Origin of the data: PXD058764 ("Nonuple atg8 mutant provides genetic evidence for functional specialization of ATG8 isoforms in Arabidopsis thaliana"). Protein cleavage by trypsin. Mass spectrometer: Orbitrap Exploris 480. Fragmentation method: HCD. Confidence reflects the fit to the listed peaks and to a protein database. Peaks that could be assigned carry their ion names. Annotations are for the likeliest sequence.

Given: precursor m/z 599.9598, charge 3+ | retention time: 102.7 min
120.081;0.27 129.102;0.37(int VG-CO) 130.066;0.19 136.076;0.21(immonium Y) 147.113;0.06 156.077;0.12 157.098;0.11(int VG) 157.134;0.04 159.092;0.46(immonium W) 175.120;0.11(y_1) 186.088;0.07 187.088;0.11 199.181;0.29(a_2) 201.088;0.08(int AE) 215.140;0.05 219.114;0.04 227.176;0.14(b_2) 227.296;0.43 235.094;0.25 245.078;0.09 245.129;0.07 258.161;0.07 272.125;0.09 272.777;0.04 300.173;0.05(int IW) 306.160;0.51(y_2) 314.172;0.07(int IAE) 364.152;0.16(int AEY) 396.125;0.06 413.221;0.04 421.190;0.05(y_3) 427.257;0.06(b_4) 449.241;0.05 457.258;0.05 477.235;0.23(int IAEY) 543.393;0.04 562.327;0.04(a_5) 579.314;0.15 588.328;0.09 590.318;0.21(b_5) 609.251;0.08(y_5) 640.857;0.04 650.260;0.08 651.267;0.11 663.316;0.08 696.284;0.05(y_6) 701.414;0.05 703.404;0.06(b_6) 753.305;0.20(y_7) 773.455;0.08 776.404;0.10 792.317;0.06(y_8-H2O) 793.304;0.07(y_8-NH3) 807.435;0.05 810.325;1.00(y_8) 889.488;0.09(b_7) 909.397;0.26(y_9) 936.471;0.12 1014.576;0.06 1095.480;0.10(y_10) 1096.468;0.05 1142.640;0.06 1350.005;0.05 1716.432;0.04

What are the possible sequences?
IIAEYIWVGGSGMDMR
Assignment confidence: very high, 99%

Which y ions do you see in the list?
y1, y2, y3, y5, y6, y7, y8, y9 and y10.